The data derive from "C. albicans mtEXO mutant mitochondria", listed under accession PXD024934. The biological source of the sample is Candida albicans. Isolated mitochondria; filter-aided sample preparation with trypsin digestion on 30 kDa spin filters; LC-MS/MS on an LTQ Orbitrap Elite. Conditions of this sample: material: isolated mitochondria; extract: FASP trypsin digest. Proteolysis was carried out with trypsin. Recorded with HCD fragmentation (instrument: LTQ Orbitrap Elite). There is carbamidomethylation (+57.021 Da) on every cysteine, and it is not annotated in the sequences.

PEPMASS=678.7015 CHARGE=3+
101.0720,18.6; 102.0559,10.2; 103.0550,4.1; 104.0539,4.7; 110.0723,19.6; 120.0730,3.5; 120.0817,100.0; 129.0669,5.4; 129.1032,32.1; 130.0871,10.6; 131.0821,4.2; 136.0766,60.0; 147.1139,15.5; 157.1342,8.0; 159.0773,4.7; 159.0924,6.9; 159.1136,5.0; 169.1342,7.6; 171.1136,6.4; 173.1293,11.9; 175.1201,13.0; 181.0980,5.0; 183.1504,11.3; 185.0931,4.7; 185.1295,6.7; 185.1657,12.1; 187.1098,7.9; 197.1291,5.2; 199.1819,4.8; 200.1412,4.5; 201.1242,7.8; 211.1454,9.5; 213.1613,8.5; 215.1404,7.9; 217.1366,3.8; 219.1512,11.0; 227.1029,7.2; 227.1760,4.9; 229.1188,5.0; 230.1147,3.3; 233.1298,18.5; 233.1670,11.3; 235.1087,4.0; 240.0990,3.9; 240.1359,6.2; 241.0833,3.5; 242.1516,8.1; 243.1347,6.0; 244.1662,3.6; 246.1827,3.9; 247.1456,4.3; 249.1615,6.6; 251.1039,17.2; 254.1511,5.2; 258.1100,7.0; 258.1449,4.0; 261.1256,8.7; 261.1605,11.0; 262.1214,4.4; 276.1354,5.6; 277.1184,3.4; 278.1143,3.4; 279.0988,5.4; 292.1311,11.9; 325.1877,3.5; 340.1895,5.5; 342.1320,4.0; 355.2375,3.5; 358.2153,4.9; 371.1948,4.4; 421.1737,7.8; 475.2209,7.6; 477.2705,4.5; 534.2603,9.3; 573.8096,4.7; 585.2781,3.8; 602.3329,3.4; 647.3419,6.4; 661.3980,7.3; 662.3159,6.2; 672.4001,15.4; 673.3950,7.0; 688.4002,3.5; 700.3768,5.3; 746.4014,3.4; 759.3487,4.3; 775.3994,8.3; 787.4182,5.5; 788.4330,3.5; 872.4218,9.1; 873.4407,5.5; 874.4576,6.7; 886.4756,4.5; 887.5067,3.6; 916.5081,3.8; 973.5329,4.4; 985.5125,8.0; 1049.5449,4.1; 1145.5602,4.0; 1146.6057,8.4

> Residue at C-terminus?
Lysine, written K.

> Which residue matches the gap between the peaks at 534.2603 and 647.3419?
A difference of 113.0816 is observed; it matches leucine or isoleucine (L/I), residue mass 113.0841.

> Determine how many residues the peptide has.
Residue count: 17.

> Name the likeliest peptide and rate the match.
{"YQELLQLPYVDPEIVSK": "99%"}

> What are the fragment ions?
imm Y (136.0766) | y1-H2O (129.1032) | imm Q (101.0720) | y1 (147.1139) | y6 (672.4001) | b2 (292.1311) | y1-NH3 (130.0871) | imm E (102.0559) | b4 (534.2603) | y10 (1146.6057) | b6 (775.3994) | y4-NH3++ (215.1404) | b3 (421.1737) | int PYVD (475.2209) | b5 (647.3419) | y7 (787.4182) | int PEI (340.1895) | y10++ (573.8096) | y8 (886.4756) | int QEL (371.1948) | y9 (1049.5449) | int DPE (342.1320) | int LLQ (355.2375)

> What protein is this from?
Protein-transporting protein (SEC63, A0A1D8PSM6), residues 361 to 377.

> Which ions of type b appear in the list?
b2, b3, b4, b5 and b6.

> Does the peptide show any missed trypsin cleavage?
None.

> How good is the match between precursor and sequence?
+5.2 ppm, based on a calculated m/z of 678.6980.